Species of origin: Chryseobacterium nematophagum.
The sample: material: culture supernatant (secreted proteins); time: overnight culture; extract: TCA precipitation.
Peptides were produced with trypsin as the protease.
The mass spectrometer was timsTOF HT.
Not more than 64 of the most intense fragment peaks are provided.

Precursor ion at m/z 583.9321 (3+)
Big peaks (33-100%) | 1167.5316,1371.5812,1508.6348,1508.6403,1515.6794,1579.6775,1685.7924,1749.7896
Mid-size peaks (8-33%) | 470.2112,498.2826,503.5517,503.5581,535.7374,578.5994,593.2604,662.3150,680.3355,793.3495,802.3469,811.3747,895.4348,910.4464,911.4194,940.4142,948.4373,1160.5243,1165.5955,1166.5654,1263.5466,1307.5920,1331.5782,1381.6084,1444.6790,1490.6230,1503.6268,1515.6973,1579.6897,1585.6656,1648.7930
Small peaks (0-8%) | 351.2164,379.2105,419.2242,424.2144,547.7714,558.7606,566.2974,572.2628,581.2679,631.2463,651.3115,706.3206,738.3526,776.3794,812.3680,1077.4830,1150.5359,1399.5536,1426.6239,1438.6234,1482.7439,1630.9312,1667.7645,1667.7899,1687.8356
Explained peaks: 419.2242 (y4); 566.2974 (y5); 680.3355 (y6); 811.3747 (y7); 948.4373 (y8); 1077.4830 (y9); 1371.5812 (y11); 1508.6403 (y12); 503.5517 (y12^3); 1579.6775 (y13); 379.2105 (b4); 802.3469 (b7); 470.2112 (b8^2); 535.7374 (b9^2); 1331.5782 (b11); 662.3150 (y6-H2O); 1307.5920 (y11-CH4SO); 1490.6230 (y12-H2O); 1515.6794 (y13-CH4SO); 738.3526 (b7-CH4SO); 1381.6084 (b12-CH4SO); 1438.6234 (b13-CH4SO); 1585.6656 (b14-H2O); 793.3495 (b14-H2O^2); 351.2164 (a4); 1749.7896 (prec)
Putative IDs:
- GLAHFM[Oxidation]EHMNFNGTK | 0.99
Modifications: oxidation on M6
Elemental formula: C76H112N22O22S2
Mass error: -1.0 ppm
Matched intensity: 52%
Bond coverage: 9 of 14
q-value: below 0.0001
Order not shown by the fragments: G1-L2, F5-M6, N12-K15